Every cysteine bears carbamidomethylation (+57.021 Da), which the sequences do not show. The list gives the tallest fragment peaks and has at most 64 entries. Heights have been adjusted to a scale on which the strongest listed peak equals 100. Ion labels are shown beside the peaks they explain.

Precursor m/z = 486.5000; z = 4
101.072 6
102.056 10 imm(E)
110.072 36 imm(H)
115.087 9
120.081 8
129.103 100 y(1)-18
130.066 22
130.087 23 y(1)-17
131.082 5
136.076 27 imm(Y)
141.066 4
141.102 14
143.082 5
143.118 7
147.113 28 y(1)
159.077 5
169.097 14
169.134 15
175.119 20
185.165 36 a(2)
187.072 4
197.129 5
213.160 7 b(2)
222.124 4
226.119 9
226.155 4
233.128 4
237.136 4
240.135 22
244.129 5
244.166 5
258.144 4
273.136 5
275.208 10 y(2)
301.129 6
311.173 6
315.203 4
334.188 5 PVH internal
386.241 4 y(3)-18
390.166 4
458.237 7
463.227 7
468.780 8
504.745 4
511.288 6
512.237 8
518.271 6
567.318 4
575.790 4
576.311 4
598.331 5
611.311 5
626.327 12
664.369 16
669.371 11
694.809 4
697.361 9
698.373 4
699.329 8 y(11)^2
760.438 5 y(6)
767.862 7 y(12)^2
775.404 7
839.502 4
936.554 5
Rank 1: LVPVHYDETEAEREKK, 90%
PTMs: none; Molecular formula: C85H135N23O29; Precursor mass error: -4.5 ppm; Bonds covered: 6 of 15; Protein: Neuroguidin (NGDN, Q8NEJ9); Position in protein: 176-191; Order taken from the database: L1-V2, P3-V4, Y6-E10, A11-E14

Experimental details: Material from Homo sapiens was analysed. The sample: material: peripheral blood mononuclear cells; treatment: untreated control; extract: nuclear proteins; method: Q Exactive LC-MS/MS. Digestion of the proteins employed trypsin. Fragmented by HCD.